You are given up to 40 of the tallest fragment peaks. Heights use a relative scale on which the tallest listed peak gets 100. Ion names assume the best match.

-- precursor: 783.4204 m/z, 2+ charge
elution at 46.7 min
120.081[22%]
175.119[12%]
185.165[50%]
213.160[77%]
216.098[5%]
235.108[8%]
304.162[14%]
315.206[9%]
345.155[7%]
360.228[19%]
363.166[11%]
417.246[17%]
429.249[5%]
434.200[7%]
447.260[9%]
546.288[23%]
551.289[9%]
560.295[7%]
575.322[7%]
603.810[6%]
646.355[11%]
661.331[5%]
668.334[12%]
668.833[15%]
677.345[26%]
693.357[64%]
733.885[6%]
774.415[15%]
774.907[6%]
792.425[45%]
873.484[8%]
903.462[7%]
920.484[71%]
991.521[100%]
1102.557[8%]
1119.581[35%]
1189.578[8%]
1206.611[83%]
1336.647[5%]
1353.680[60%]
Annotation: 175.119 y1+ +R, 304.162 y2+ +E, 417.246 y3+ +L, 546.288 y4+ +E, 693.357 y5+ +F, 792.425 y6+ +V, 920.484 y7+ +Q, 991.521 y8+ +A, 1119.581 y9+ +Q, 560.295 y9++, 1206.611 y10+ +S, 603.810 y10++, 1353.680 y11+ +F, 677.345 y11++, 733.885 y12++ +L, 213.160 b2+ +VL, 360.228 b3+ +F, 447.260 b4+ +S, 575.322 b5+ +Q, 646.355 b6+ +A, 774.415 b7+ +Q, 873.484 b8+ +V, 903.462 y7-NH3+, 1102.557 y9-NH3+, 551.289 y9-H2O++, 1189.578 y10-NH3+, 1336.647 y11-NH3+, 668.334 y11-H2O++, 668.833 y11-NH3++, 429.249 b4-H2O+, 185.165 a2+, 774.907 precursor-NH3++, 216.098 internal SQ, 235.108 internal FS, 345.155 internal FSQ-H2O, 363.166 internal FSQ, 434.200 internal FSQA, 120.081 imm F
Rank 1: VLFSQAQVFELER
Chance of being right: 0.99
Elemental formula: C72H112N18O21
Error: +0.8 ppm
Matched intensity: 98%
Cleavages seen: 12 of 12
Observed mass: 1564.826 Da
Order not fixed by the main ion series: none

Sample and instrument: Conditions of this sample: run type: standard. The fragments were produced by HCD. The sample consists of synthetic peptides.